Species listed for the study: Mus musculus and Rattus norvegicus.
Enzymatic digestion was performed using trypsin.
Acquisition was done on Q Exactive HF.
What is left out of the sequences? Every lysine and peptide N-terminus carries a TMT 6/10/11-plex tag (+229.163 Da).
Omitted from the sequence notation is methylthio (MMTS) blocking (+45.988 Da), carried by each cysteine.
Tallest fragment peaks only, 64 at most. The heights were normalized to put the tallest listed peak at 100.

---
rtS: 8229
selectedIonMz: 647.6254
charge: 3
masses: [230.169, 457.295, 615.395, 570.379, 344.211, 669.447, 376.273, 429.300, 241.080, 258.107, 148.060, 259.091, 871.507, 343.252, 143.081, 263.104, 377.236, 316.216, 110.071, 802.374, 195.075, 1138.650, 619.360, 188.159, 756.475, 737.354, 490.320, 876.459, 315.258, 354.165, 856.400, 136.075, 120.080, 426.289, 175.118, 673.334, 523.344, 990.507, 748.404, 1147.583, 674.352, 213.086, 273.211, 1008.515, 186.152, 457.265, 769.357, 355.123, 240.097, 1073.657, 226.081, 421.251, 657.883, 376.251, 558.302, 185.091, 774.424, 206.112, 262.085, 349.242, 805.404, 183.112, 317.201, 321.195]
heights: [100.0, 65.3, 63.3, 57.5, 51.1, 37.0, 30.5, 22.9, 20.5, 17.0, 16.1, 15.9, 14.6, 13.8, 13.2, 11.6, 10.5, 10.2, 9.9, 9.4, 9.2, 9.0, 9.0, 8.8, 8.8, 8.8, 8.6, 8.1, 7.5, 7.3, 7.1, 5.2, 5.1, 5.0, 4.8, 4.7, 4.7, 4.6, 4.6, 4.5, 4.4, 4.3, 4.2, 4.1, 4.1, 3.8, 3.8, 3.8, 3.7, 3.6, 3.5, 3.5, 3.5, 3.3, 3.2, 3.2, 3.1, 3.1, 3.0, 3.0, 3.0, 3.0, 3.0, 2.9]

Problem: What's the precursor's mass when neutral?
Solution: Neutral mass: 1939.854 Da; formula: (m/z − 1.00728) × 3.

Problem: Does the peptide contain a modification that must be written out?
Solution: Reportable modification: yes; oxidation on M7 and oxidation on M9.

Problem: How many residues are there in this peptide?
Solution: Residues: 14.

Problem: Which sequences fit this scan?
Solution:
1. NILVSDM[+15.9949]EM[+15.9949]NEQQE [confident, 99%]

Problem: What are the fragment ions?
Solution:
148.060,y1
230.169,tag ion
258.107,y2-H2O
259.091,y2-NH3
316.216,a1
344.211,b1
429.300,a2
457.295,b2
570.379,b3
669.447,b4
756.475,b5
871.507,b6
1147.583,b8

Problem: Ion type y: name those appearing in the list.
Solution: y1.

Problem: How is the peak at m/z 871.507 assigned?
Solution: The peak at m/z 871.507 is b6: the first 6 residues (NILVSD), charge 1+.

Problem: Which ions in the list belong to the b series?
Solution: b1, b2, b3, b4, b5, b6 and b8.

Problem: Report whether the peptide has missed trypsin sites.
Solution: Zero.